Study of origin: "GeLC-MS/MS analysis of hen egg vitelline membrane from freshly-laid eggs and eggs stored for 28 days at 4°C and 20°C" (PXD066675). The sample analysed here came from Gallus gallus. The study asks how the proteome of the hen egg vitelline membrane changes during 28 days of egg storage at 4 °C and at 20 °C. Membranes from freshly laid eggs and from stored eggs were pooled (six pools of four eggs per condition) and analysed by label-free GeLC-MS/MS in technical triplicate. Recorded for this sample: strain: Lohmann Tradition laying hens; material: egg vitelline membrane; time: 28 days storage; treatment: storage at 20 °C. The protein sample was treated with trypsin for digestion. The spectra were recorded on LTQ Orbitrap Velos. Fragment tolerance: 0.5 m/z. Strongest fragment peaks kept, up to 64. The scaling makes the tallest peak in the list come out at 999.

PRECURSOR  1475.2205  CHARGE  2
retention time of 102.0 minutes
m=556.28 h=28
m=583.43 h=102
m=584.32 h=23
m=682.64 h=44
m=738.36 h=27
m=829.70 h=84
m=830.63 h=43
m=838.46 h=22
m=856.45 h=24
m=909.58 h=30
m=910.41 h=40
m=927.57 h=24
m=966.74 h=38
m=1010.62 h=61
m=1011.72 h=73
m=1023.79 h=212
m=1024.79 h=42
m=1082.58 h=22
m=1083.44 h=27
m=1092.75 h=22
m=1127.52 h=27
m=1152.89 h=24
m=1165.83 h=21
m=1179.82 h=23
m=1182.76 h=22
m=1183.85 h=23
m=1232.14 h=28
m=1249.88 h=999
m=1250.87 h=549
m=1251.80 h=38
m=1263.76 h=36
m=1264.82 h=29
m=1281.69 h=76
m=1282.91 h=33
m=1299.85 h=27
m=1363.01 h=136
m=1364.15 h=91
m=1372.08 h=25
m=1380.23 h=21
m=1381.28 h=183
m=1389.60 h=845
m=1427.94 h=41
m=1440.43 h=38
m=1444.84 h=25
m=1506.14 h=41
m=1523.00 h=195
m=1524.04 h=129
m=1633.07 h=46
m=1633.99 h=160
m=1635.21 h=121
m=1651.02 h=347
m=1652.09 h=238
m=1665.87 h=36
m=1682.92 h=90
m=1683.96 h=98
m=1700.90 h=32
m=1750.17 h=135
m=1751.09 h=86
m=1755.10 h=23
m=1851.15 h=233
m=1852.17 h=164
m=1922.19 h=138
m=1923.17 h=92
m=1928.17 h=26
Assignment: ATPC[Carbamidomethyl]YYGNTATVQC[Carbamidomethyl]LPEGHFVLVVPR, probability 99%
Modified residues: carbamidomethylation on C4 and carbamidomethylation on C14 | Monoisotopic mass: 2948.4313 Da | Matched intensity: 85% | Bond coverage: 15 of 25 | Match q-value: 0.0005 | Protein match: Zona pellucida glycoprotein 1 (ZP1, A0A8V0Z7G6) | Residues: 679-704 | Neutral mass: 2948.426 Da
Ion assignments:
583.43: y5
682.64: y6
829.70: y7
966.74: y8
1023.79: y9
1152.89: y10
1249.88: y11
1363.01: y12
1523.00: y13
1651.02: y14
1750.17: y15
1851.15: y16
1922.19: y17
1389.60: y24++
927.57: b8
1299.85: b12
1700.90: b15
1633.07: y14-H2O
1633.99: y14-NH3
738.36: b6-H2O
909.58: b8-H2O
910.41: b8-NH3
1010.62: b9-H2O
1082.58: b10-NH3
1182.76: b11-H2O
1281.69: b12-H2O
1682.92: b15-H2O
584.32: y5 M+1
830.63: y7 M+1
1024.79: y9 M+1
1250.87: y11 M+1
1364.15: y12 M+1
1524.04: y13 M+1
1652.09: y14 M+1
1683.96: b15-H2O M+1
1751.09: y15 M+1
1852.17: y16 M+1
1923.17: y17 M+1